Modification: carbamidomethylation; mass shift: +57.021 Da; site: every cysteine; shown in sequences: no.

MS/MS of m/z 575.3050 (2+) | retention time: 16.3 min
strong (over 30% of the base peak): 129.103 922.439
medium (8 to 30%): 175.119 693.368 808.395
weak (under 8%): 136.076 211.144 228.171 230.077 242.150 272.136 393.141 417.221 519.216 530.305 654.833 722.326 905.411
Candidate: VKNDYLQNR (secure, 99%)
Modified residues: none
Elemental formula: C49H80N16O16
Explained intensity: 53%
Stretches of unproven order: V1-K2, Q7-N8
Matched peaks: 136.076 [immonium Y]; 175.119 [y1]; 211.144 [b2-NH3]; 228.171 [b2]; 230.077 [int. ND]; 242.150 [int. LQ]; 272.136 [y2-NH3]; 393.141 [int. NDY]; 417.221 [y3]; 530.305 [y4]; 693.368 [y5]; 808.395 [y6]; 905.411 [y7-NH3]; 922.439 [y7]

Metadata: The proteins had been digested by trypsin. Measurements were performed with Q Exactive as the instrument.